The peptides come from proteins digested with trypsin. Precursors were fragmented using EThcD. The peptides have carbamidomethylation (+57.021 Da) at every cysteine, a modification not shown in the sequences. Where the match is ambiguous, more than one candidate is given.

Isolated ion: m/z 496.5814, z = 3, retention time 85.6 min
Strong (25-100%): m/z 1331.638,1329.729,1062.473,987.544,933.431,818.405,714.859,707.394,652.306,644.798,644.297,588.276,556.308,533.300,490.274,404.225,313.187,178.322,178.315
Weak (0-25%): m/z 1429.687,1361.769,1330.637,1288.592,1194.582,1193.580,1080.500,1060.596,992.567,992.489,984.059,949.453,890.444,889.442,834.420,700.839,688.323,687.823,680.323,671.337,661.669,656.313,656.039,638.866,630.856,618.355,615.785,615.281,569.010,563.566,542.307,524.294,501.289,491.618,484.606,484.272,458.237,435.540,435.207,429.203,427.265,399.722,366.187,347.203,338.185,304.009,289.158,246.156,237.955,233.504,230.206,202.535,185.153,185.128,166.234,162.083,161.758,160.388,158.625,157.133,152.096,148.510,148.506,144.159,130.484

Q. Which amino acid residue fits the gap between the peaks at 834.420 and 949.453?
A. The observed gap, 115.033, agrees with the residue mass of aspartate (D), 115.027.

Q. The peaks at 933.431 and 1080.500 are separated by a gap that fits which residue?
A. Between the peaks lies a gap of 147.069, matching phenylalanine (F), for which the residue mass is 147.068.

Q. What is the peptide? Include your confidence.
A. LAQPEDFDFLHR (prob. 99%)

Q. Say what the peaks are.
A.
157.13: a2
185.13: b2
313.19: b3
427.27: c4
435.21: y10+++
435.54: y10+++ iso1
556.31: c5
588.28: y9++
644.30: z10++
644.80: z10++ iso1
652.31: y10++
671.34: c6
687.82: y11++
688.32: y11++ iso1
818.41: c7
834.42: y6
933.43: c8
949.45: y7
1062.47: z8
1080.50: c9
1193.58: c10
1194.58: c10 iso1
1288.59: z10+H
1330.64: c11
1331.64: c11 iso1